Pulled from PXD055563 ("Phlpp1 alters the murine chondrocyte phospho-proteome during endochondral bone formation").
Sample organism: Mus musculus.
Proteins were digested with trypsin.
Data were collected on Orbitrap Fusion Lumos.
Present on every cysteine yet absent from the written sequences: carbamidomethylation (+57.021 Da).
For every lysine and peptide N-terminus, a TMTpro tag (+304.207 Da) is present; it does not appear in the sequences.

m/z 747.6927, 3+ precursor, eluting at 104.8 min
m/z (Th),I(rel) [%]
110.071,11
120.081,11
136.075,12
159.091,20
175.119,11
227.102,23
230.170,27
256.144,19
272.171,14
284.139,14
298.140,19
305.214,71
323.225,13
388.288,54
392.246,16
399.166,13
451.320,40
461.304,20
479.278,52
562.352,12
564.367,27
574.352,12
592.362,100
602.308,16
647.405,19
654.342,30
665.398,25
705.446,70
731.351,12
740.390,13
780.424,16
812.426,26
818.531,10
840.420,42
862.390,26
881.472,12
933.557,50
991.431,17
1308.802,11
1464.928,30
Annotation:
175.12 → y1
272.17 → y2
602.31 → y5
731.35 → y6
862.39 → y7
991.43 → y8
654.34 → b3
840.42 → b4
812.43 → a4
136.08 → Imm-Y
159.09 → Imm-W
305.21 → tag ion
Candidates:
#1 YEGWPEALEMEGCIPR (99%)
Molecular formula: C93[13C]7H150N22[15N]2O30S2
Calculated mass: 2240.0567 Da
Backbone bonds with an ion: 8 of 15
Source protein: Protein FAM3A (Fam3a, Q9D8T0)
Species: Mus musculus
Order taken from the database: Y1-G3, P5-L8, G12-I14